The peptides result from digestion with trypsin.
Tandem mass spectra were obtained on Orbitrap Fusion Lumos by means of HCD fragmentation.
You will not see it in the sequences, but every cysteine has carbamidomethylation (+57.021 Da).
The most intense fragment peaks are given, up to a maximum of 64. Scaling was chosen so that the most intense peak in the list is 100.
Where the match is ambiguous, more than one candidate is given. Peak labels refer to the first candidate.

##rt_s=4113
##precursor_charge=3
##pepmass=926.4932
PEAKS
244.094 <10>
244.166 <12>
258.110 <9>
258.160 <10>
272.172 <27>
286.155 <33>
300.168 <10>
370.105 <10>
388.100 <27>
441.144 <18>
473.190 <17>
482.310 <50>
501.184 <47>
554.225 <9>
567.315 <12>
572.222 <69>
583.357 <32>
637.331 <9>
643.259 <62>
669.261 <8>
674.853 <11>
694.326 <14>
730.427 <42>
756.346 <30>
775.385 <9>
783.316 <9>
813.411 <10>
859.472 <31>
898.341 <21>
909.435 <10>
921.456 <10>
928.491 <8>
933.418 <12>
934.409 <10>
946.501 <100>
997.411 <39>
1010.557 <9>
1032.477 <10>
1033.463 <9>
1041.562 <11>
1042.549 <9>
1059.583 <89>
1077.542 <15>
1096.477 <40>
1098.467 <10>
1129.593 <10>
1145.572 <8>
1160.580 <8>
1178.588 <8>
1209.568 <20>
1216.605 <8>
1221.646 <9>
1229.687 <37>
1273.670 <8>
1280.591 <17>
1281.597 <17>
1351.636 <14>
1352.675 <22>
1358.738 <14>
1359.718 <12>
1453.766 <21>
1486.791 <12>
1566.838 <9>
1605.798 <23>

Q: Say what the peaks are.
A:
mz,ion
258.11,int GAE
272.17,y2
482.31,y4
583.36,y5
694.33,b7
730.43,y6
775.39,b8-H2O
859.47,y7
921.46,b9
928.49,y8-H2O
946.50,y8
1041.56,y9-H2O
1042.55,y9-NH3
1059.58,y9
1077.54,b11
1160.58,b12-H2O
1178.59,b12
1229.69,y11
1273.67,b13-H2O
1358.74,y12
1486.79,y14
1605.80,b17

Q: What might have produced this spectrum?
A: GMGSTFIVQGVTLGAEGIISEFTPLPR
Match probability: 99%